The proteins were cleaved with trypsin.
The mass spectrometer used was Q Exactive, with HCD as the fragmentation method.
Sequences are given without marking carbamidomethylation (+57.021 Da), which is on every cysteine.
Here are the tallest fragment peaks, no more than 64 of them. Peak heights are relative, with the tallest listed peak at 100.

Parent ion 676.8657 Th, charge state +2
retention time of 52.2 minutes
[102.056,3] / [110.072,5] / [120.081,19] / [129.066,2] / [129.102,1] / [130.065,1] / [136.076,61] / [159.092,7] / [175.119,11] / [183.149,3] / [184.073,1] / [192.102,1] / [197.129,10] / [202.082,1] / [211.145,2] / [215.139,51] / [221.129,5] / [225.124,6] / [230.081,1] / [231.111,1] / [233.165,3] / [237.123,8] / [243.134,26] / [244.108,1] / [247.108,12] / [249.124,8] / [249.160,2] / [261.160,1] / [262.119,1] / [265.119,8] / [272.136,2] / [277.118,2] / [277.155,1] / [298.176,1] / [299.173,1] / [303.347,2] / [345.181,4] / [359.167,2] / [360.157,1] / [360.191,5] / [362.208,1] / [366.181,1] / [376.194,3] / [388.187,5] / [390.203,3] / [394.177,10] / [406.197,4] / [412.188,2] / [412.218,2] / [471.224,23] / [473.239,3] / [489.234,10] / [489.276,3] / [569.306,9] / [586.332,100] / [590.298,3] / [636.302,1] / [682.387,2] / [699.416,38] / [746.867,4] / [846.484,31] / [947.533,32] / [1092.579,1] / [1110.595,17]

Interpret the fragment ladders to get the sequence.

Neutral precursor mass: 1351.717 Da, from m/z 676.8657 at charge 2+.

y-ion ladder, read starting at the C-terminus, from H2O plus a proton (19.018):
y1 175.119: +156.101 = R
y3 376.194: +201.075 = a gap that fits N + S (order open)
y4 489.276: +113.082 = L/I
y5 586.332: +97.056 = P
y6 699.416: +113.084 = L/I
y7 846.484: +147.068 = F
y8 947.533: +101.049 = T
y9 1110.595: +163.062 = Y
Subtracting the last y ion from MH+: 242.13 = a gap that fits E + L/I, or K + N (order open)

The b-ion series, read from the N-terminus, with a start of 1.007 (one proton):
b2 243.134: +242.127 = a gap that fits E + L/I, or K + N (order open)
b3 406.197: +163.063 = Y

From these steps alone: <242.127>YTFLPL<201.075>R. Any L could be I.

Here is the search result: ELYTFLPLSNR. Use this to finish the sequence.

EL accounts for the 242.127 gap (calc. 242.127).
SN accounts for the 201.075 gap (calc. 201.075).
The whole peptide comes to 1351.714 Da, against 1351.717 measured.

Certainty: confident, 99%
Ions assigned: y5 (586.332), immonium Y (136.076), a2 (215.139), y6 (699.416), y8 (947.533), y7 (846.484), b2 (243.134), immonium F (120.081), y9 (1110.595), int. YT-H2O (247.108), y1 (175.119), b4-H2O (489.234), int. YTF-H2O (394.177), y5-NH3 (569.306), int. YT (265.119), int. TF (249.124), int. YT-CO (237.123), b2-H2O (225.124), b3-H2O (388.187), int. TF-CO (221.129), b3 (406.197), int. FL-CO (233.165), int. LP-CO (183.149), y3 (376.194), a1 (102.056), y4 (489.276), int. YTF (412.188), y2-NH3 (272.136), int. LP (211.145), int. PLSN (412.218), y3-NH3 (359.167), int. LY-CO (249.160), y6-NH3 (682.387), int. LY (277.155), int. FL (261.160), b5-H2O (636.302), y9-H2O (1092.579), int. PLS (298.176), int. SN-H2O (184.073), int. TFL (362.208), int. TF-H2O (231.111), int. SN (202.082)